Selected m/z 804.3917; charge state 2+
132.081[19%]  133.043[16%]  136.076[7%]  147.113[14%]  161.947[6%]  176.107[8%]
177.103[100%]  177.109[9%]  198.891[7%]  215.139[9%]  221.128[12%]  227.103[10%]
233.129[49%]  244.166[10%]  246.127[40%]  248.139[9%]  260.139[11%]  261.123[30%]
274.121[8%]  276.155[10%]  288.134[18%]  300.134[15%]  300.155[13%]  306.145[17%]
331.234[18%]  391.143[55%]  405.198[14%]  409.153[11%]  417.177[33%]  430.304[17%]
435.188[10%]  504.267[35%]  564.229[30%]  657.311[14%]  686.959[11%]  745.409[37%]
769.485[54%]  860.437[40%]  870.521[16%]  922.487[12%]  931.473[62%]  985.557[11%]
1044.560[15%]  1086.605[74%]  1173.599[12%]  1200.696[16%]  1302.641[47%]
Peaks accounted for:
147.113: y1+
177.103: a1+
276.155: y2+
288.134: b2-H2O+
300.155: int(LAD)
306.145: b2+
405.198: y3+
417.177: b3-H2O+
435.188: b3+
504.267: y4+
564.229: b4+
745.409: y6+
860.437: y7+
931.473: y8+
1044.560: y9+
1173.599: y10+
1302.641: y11+
ID: [+57.0215]-FTEELADLQVEEK, about even
Measured neutral mass: 1606.769 Da

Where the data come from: Sample species: Mus musculus. Sample details: material: soleus muscle fiber sarcoplasm, laser-microdissected; extract: tryptic digest. Digestion of the proteins employed trypsin. Data acquired on Q Exactive.